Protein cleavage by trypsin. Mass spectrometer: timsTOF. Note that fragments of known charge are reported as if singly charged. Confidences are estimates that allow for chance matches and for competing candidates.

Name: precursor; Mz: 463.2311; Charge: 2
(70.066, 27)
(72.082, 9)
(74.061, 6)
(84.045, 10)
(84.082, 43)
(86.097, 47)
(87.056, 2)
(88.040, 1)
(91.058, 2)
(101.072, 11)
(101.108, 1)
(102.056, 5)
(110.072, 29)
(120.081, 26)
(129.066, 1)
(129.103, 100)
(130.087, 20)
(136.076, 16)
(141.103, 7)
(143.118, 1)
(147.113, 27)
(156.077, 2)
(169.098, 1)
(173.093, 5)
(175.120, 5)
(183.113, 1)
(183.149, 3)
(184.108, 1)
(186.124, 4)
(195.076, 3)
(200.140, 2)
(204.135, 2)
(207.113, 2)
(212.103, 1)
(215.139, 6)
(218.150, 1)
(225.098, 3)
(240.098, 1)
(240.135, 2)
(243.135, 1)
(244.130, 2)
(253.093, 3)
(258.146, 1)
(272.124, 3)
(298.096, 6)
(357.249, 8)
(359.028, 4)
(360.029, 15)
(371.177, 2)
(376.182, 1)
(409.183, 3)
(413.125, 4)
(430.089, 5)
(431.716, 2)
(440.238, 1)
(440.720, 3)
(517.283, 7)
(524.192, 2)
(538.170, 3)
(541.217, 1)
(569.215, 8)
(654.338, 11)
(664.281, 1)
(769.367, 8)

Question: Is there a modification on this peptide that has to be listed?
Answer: Yes. Modification list: carbamidomethylation on the N-terminus and carbamidomethylation on C4.

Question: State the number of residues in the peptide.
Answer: 7 residues long.

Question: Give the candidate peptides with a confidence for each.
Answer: [Carbamidomethyl]-VDHC[Carbamidomethyl]PIK (0.85)

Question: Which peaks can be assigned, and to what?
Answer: {"y1": 147.113, "y3": 357.249, "y4": 517.283, "y5": 654.338, "y6": 769.367, "b2": 272.124, "b3": 409.183, "b4": 569.215, "y1-17": 130.087, "y6-18^2": 376.182, "a1": 129.103, "a2": 244.130, "a4": 541.217, "int. DH-28": 225.098, "int. DH": 253.093, "int. HC[Carbamidomethyl]": 298.096, "int. C[Carbamidomethyl]PI": 371.177, "int. DHC[Carbamidomethyl]": 413.125, "imm(P)": 70.066, "imm(V)": 72.082, "imm(K-17)": 84.082, "imm(L/I)": 86.097, "imm(D)": 88.040, "imm(K)": 101.108, "imm(H)": 110.072}

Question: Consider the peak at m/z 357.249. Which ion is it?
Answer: The peak at m/z 357.249 is y3: the last 3 residues (PIK), charge 1+.

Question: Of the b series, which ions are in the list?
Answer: b2, b3 and b4.

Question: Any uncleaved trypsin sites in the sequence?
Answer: Zero missed sites.

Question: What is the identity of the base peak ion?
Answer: Peak at m/z 129.103, assigned a1: the first residue (V), charge 1+, minus CO.